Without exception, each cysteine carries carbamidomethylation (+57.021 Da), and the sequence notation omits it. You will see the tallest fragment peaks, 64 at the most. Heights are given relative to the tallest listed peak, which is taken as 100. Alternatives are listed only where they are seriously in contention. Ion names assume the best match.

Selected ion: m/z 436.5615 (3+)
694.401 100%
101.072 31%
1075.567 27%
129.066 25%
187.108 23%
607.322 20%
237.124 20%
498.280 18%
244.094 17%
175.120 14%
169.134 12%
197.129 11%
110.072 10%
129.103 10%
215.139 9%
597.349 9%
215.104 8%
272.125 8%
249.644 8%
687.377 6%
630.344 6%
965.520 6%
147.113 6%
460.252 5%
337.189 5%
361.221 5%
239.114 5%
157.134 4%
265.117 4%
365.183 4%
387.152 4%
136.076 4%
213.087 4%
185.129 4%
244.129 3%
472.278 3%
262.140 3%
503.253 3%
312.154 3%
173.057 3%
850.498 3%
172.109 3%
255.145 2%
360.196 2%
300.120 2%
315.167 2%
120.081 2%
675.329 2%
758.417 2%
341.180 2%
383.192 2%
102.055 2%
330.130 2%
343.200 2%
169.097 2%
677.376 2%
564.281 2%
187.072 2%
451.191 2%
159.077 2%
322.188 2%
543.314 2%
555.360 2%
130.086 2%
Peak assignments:
mz,ion
175.12,y1 +R
361.22,y3 +SV
498.28,y4 +H
249.64,y4(2+)
597.35,y5 +V
694.40,y6 +P
850.50,y8 +GV
965.52,y9 +D
129.07,b2 +GA
244.09,b3 +D
172.11,y3-H2O(2+)
677.38,y6-NH3
101.07,a2
159.08,internal AD-CO
169.10,internal SV-H2O
169.13,internal VP-CO
173.06,internal DG
187.07,internal AD
187.11,internal SV
197.13,internal VP
215.10,internal DV
272.13,internal VDG
330.13,internal DVD
387.15,internal DVDG
110.07,imm. H
Peptide: GADVDGVPVHSVR
Reliability: 0.99
Other candidates: nothing close
Modifications: none
Monoisotopic mass: 1306.6630 Da
Precursor neutral mass: 1306.663 Da
Order not shown by the fragments: G1-A2, G6-V7, S11-V12

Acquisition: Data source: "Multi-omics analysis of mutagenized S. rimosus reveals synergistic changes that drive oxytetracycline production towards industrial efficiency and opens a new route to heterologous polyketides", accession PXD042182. Organism of origin: Streptomyces rimosus subsp. rimosus. Sample details: material: cells. Proteins were cut into peptides with trypsin. Data were collected on Q Exactive HF. Peaks come from MaxQuant's processed lists, in which most multiply charged fragments are given as 1+.